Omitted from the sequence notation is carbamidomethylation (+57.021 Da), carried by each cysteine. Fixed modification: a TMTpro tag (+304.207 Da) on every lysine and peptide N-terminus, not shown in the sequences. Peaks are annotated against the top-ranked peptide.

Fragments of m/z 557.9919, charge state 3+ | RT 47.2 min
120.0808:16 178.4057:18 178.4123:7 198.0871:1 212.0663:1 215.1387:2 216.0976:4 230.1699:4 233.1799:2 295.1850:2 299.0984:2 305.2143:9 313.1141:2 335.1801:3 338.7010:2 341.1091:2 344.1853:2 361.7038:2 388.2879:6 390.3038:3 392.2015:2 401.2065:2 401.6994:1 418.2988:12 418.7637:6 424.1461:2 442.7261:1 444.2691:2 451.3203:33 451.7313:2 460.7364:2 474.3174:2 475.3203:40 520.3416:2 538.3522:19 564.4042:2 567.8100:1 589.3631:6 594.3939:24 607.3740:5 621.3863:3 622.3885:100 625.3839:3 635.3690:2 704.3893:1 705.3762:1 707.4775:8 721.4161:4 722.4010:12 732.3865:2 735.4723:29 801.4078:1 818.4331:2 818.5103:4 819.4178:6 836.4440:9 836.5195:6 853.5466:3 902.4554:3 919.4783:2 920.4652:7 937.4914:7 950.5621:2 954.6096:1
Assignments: 451.3203 -> y1 +K, 538.3522 -> y2 +S, 625.3839 -> y3 +S, 722.4010 -> y4 +N(-nh3), 361.7038 -> y4(2+), 836.4440 -> y5 +N, 937.4914 -> y6 +T, 418.2988 -> b1 +L, 475.3203 -> b2 +G, 622.3885 -> b3 +F, 735.4723 -> b4 +I, 836.5195 -> b5 +T, 950.5621 -> b6 +N, 520.3416 -> y2-H2O, 607.3740 -> y3-H2O, 704.3893 -> y4-H2O, 705.3762 -> y4-NH3, 818.4331 -> y5-H2O, 819.4178 -> y5-NH3, 919.4783 -> y6-H2O, 920.4652 -> y6-NH3, 460.7364 -> y6-NH3(2+), 818.5103 -> b5-H2O, 390.3038 -> a1, 594.3939 -> a3, 707.4775 -> a4, 198.0871 -> int. TN-H2O, 212.0663 -> int. NN(-nh3), 215.1387 -> int. IT, 216.0976 -> int. TN, 299.0984 -> int. NN(-nh3)S, 313.1141 -> int. TNN(-nh3), 120.0808 -> imm. F, 305.2143 -> intact tag
Suggested sequence: LGFITNN(-nh3)SSK [fairly high, 90%]
Mods: ammonia loss on N7
Molecular formula: C63[13C]14H124N14[15N]4O22
Calculated monoisotopic mass: 1670.9489 Da
Precursor mass error: +3.0 ppm
Share of listed intensity explained: 80%
Backbone bonds with an ion: 9 of 9
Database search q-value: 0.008
Source protein: Glycerol-3-phosphate phosphatase (PGP, A6NDG6)
Protein's organism: Homo sapiens
Observed mass: 1670.954 Da
Residues whose order the peaks leave open: none

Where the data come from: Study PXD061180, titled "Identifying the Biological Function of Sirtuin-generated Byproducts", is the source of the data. The sample is from Homo sapiens. Conditions of this sample: strain: HCT116; material: cell lysate; extract: soluble fraction after 48-58 °C heat gradient; multiplexed treatments: water control, O-acetyl-ADP-ribose, ADP-ribose, nicotinamide, NAD, AMP (1 mM each). Protease used: trypsin. Measured on Orbitrap Fusion Lumos (HCD).